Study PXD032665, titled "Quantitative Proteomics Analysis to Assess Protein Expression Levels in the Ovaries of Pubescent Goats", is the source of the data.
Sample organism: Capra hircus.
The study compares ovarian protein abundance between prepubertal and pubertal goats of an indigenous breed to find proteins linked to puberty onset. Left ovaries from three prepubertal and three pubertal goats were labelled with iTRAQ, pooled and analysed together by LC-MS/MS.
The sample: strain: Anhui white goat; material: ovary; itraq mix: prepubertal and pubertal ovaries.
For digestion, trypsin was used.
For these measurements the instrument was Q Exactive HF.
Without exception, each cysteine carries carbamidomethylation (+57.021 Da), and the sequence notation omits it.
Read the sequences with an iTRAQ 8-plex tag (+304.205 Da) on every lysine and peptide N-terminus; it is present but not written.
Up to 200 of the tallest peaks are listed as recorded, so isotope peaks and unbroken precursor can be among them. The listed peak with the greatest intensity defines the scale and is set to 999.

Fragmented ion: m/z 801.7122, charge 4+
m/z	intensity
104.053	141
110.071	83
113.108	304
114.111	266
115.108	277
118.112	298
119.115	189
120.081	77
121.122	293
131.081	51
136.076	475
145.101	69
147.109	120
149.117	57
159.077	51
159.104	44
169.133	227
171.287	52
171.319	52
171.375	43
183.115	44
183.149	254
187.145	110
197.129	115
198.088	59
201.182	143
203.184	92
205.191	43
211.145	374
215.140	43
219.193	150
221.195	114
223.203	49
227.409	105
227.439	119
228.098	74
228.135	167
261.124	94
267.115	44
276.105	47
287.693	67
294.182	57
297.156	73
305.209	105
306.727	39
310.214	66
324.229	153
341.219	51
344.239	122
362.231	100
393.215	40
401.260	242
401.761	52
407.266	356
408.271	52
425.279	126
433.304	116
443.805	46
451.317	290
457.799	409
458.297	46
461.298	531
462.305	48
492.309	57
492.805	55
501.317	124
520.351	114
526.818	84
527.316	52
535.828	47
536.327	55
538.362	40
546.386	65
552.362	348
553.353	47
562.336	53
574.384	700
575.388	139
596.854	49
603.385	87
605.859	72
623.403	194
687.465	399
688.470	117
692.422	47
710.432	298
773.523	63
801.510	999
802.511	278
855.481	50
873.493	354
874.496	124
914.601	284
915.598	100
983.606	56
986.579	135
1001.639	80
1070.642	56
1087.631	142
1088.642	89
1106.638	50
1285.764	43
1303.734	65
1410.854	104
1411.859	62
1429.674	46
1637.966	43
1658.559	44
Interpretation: GVILNISSASGMYPVPLLTIYSATK (confident, 99%)
Formula: C133[13C]14H243N33[15N]2O41S
Theoretical neutral mass: 3202.8137 Da
Mass error: +1.9 ppm
Bond coverage: 15 of 24
Measured neutral mass: 3202.820 Da
Ion assignments: imm M at 104.053 | tag reporter at 113.108 | tag reporter at 114.111 | tag reporter at 115.108 | tag reporter at 118.112 | tag reporter at 119.115 | tag reporter at 121.122 | internal SA-CO at 131.081 | imm Y at 136.076 | internal SA at 159.077 | internal PV-CO at 169.133 | internal PL-CO at 183.149 | internal LT-CO at 187.145 | internal PV at 197.129 | internal PL at 211.145 | internal LT at 215.140 | internal LN at 228.135 | internal YP at 261.124 | internal PVP at 294.182 | intact tag at 305.209 | internal VPL at 310.214 | internal PLL at 324.229 | internal ILN at 341.219 | b1 at 362.231 | internal PVPL at 407.266 | internal PVPL M+1 at 408.271 | a2 at 433.304 | y1 at 451.317 | b2 at 461.298 | b2 M+1 at 462.305 | internal PVPLL at 520.351 | internal PLLTI at 538.362 | a3 at 546.386 | y2 at 552.362 | b3 at 574.384 | b3 M+1 at 575.388 | y3 at 623.403 | b4 at 687.465 | b4 M+1 at 688.470 | y4-H2O at 692.422 | y4 at 710.432 | y5-H2O at 855.481 | y5 at 873.493 | y5 M+1 at 874.496 | b6 at 914.601 | b6 M+1 at 915.598 | b7-H2O at 983.606 | y6 at 986.579 | b7 at 1001.639 | b8-H2O at 1070.642 | y7 at 1087.631 | y7 M+1 at 1088.642 | b11-H2O at 1285.764 | b11 at 1303.734 | y10 at 1410.854 | y10 M+1 at 1411.859